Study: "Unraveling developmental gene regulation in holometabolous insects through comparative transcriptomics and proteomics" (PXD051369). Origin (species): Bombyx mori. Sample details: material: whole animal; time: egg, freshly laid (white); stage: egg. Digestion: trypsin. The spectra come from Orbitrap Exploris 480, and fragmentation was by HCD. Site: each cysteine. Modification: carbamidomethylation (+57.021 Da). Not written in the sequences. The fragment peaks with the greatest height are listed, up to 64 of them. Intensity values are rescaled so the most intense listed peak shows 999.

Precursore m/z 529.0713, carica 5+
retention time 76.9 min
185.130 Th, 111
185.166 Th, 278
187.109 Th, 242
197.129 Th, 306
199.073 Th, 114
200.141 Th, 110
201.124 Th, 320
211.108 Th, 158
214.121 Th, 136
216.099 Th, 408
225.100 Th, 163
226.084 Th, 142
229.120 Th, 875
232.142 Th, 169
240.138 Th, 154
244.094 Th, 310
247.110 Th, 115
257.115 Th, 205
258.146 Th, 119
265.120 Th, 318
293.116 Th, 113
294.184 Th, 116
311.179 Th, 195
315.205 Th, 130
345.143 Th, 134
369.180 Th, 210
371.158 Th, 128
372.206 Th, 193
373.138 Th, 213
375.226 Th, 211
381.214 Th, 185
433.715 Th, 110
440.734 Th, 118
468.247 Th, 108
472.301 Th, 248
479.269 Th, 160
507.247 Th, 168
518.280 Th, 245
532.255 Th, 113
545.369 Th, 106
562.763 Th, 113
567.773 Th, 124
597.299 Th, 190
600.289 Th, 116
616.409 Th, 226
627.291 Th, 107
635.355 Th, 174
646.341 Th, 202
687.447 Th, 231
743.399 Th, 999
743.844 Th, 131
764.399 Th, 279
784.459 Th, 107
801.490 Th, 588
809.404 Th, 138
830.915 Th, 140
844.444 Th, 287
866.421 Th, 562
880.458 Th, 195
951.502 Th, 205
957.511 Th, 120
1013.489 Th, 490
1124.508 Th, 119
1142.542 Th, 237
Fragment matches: 743.399 = y6; 187.109 = b2; 375.226 = y3; 369.180 = PK[Formyl]D internal; 951.502 = y8; 646.341 = y5; 880.458 = y7; 372.206 = y6²⁺; 240.138 = b3-H2O; 830.915 = y14²⁺; 258.146 = b3; 440.734 = y7²⁺; 468.247 = PK[Formyl]DV internal
Possible peptides: {"VSAPVNLYHSHDAWLAHPK[Formyl]DVEK": "tentative"}